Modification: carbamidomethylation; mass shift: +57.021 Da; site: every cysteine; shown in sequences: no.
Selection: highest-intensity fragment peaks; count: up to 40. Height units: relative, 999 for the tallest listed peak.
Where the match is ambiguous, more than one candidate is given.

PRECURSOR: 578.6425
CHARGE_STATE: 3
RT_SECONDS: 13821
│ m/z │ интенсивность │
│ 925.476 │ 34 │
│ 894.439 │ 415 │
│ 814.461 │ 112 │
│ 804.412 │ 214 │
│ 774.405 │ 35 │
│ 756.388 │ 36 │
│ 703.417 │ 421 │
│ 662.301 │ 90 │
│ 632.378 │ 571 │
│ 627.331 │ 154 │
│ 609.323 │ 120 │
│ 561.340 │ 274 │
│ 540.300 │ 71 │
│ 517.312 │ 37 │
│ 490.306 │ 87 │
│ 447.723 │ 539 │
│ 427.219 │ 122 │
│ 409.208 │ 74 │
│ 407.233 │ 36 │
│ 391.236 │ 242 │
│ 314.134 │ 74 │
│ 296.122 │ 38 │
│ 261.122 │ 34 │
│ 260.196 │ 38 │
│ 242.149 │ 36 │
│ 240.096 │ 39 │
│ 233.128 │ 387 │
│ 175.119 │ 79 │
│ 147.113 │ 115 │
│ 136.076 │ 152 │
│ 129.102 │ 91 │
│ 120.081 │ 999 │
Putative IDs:
#1 LPESISFEQAAAVMLK (0.70)
#2 LPDTISFEQAAAVMLK (0.20)
Another sequence also explains some of the peaks.
Annotated peaks, taking the likeliest candidate:
120.08 → F immonium
632.38 → y6
703.42 → y7
561.34 → y5
391.24 → y3
627.33 → b6
427.22 → b4
609.32 → b6-H2O
147.11 → y1
129.10 → y1-H2O
490.31 → y4
314.13 → internal-PES
409.21 → b4-H2O
540.30 → b5
260.20 → y2
296.12 → internal-PES-H2O
756.39 → b7-H2O
242.15 → internal-AAV
774.41 → b7

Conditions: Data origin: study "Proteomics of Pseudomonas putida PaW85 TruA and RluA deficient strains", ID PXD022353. This one is from Pseudomonas putida KT2440. Digest: trypsin. MS/MS acquired on LTQ Orbitrap XL.